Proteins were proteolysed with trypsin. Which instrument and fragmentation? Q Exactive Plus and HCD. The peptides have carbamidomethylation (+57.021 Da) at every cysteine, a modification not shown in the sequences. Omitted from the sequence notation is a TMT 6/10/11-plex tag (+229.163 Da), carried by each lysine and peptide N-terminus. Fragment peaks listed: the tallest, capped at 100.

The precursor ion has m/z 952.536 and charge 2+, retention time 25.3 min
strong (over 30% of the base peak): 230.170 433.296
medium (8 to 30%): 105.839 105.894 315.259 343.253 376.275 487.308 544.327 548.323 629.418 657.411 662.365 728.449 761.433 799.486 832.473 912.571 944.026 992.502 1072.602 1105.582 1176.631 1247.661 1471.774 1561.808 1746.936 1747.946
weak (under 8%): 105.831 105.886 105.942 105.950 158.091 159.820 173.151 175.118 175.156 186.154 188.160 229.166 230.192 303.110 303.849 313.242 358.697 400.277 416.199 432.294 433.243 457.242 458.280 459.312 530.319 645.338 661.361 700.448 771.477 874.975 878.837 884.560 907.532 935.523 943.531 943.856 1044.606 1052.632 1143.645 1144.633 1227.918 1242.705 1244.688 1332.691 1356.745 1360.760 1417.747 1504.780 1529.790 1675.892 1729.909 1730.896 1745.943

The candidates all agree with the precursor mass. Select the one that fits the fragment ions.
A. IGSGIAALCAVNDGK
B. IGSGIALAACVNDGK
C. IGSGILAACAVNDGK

IGSGIAALCAVNDGK (A).

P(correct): 99%
Peak assignments: 376.28 is y1 +K, 433.30 is y2 +G, 548.32 is y3 +D, 662.37 is y4 +N, 761.43 is y5 +V, 832.47 is y6 +A, 992.50 is y7 +C, 1105.58 is y8 +L, 1176.63 is y9 +A, 1247.66 is y10 +A, 1360.76 is y11 +I, 1417.75 is y12 +G, 1504.78 is y13 +S, 1561.81 is y14 +G, 343.25 is b1 +I, 400.28 is b2 +G, 487.31 is b3 +S, 544.33 is b4 +G, 657.41 is b5 +I, 728.45 is b6 +A, 799.49 is b7 +A, 912.57 is b8 +L, 1072.60 is b9 +C, 1143.65 is b10 +A, 1242.71 is b11 +V, 1356.75 is b12 +N, 1471.77 is b13 +D, 530.32 is y3-18, 645.34 is y4-17, 315.26 is a1, 459.31 is a3, 629.42 is a5, 1044.61 is a9, 943.53 is prec-18^2, 944.03 is prec-17^2, 230.17 is cleaved tag